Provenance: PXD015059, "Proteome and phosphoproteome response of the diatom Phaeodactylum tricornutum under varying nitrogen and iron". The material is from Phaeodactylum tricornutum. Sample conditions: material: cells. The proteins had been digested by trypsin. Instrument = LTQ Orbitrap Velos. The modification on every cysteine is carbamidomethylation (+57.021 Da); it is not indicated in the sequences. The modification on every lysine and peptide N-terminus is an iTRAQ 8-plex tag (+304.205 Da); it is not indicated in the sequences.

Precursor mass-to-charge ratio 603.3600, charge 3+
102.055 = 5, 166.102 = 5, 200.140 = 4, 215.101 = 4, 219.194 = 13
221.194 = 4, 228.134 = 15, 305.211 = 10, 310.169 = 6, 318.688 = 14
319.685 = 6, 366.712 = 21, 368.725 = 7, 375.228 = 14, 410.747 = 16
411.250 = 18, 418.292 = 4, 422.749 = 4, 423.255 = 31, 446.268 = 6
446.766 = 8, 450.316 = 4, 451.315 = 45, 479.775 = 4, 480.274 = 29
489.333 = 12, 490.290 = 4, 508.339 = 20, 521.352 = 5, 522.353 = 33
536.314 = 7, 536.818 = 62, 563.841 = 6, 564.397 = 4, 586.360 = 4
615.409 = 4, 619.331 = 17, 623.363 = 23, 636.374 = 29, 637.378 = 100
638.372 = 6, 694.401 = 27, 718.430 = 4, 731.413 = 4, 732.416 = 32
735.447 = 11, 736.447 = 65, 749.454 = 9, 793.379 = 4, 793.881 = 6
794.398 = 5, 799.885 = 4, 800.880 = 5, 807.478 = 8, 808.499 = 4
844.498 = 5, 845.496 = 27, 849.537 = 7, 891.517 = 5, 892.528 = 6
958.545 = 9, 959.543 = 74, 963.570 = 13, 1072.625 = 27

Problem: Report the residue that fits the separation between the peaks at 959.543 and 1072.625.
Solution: The gap comes to 113.082. The residue that fits is leucine or isoleucine (L/I), residue mass 113.084.

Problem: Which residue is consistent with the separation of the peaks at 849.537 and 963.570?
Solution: The match is asparagine (N): gap 114.033, residue mass 114.043.

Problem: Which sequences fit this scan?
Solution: GQELLNIVDAK
Conf.: firm
Could also be: none close

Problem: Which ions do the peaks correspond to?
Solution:
mz,ion
102.055,imm. E
200.140,int(LN-CO)
215.101,int(VD)
228.134,int(LN)
305.211,tag ion
368.725,y4++
451.315,y1+
490.290,b2+
522.353,y2+
619.331,b3+
637.378,y3+
718.430,y4-H2O+
732.416,b4+
736.447,y4+
845.496,b5+
849.537,y5+
959.543,b6+
963.570,y6+
1072.625,b7+

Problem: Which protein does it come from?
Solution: D-isomer specific 2-hydroxyacid dehydrogenase NAD-binding domain-containing protein (PHATRDRAFT_26077, B7FTZ9), residues 397 to 407.

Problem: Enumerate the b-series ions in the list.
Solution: b2, b3, b4, b5, b6 and b7.

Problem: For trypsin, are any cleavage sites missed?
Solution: None present.